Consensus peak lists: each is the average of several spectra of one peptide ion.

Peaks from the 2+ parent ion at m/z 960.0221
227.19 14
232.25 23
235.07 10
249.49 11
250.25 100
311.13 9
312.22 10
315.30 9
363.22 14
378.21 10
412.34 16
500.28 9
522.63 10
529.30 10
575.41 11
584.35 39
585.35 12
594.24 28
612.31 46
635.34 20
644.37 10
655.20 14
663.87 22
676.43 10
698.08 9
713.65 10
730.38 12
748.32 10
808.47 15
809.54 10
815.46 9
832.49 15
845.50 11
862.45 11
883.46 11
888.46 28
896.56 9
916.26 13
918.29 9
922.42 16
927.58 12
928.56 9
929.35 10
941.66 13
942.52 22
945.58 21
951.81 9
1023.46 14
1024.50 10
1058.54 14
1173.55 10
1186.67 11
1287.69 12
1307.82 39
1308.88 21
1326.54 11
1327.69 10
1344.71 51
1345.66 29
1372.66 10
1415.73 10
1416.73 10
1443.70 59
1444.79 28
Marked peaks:
y5: 575.41
y8: 896.56
y12: 1307.82
b5: 612.31
b7: 808.47
b8: 922.42
b9: 1023.46
b10: 1186.67
b11: 1287.69
b12: 1344.71
b13: 1443.70
y2-NH3: 227.19
b5-H2O: 594.24
b12-H2O: 1326.54
a5: 584.35
a13: 1415.73
b7 M+1: 809.54
b9 M+1: 1024.50
y12 M+1: 1308.88
b12-H2O M+1: 1327.69
b12 M+1: 1345.66
Likeliest peptide: Q(pyro)YLSHPVNTYTGVL(+6)LPK (0.95)
Chemical formula: C84[13C]6H137N21O25
Intensity explained: 42%
Protein match: Probable zinc protease PqqL (pqqL, P31828)
Order taken from the database: Q1-H5, P6-V7, L14-K17

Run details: Taxonomy: Escherichia coli. Fragmentation | HCD. Fragment tolerance: 0.5 m/z.